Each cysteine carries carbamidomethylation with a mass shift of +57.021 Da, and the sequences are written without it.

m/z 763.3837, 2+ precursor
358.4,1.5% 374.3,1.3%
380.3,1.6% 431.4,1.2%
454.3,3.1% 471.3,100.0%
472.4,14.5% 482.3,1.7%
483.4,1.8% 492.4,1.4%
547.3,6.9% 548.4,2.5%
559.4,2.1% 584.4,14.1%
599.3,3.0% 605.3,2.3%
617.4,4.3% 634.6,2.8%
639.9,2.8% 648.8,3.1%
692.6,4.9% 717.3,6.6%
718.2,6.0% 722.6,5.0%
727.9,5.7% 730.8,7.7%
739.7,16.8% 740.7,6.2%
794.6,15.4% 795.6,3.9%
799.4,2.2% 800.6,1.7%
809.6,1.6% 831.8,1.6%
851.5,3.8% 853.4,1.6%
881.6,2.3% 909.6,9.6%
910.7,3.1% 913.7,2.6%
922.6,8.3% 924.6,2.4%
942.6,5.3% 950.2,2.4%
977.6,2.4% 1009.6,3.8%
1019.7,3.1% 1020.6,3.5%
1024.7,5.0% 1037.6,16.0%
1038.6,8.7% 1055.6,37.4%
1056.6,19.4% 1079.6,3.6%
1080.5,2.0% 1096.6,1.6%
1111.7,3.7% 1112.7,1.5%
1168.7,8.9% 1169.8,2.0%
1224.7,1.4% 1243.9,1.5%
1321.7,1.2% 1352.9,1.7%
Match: AASQGSDS(+27.99)PLLPAQR
Conf.: high, 90%
Formula: C63H104N20O24; Theoretical neutral mass: 1524.7532 Da; Precursor error: -0.3 ppm; Bond coverage: 9 of 14; Organism: Homo sapiens; Neutral mass: 1524.753 Da
Matched peaks: y4-NH3 = 454.3, y4 = 471.3, y4 isotope = 472.4, y5 = 584.4, b7-H2O = 599.3, b7 = 617.4, y13++ = 692.6, y14++ = 727.9, y7 = 794.6, y7 isotope = 795.6, y8 = 909.6, y8 isotope = 910.7, b10-H2O = 924.6, b10 = 942.6, y9 = 1024.7, b11-H2O = 1037.6, b11 = 1055.6, b11 isotope = 1056.6, y10 = 1111.7, y10 isotope = 1112.7, y11 = 1168.7, y11 isotope = 1169.8

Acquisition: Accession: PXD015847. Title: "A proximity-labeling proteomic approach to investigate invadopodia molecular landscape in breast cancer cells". The sample originates from Homo sapiens. Protease used: trypsin. The experiment used LTQ Orbitrap Velos as its mass spectrometer. The fragment scans are low resolution (about ±0.5 m/z).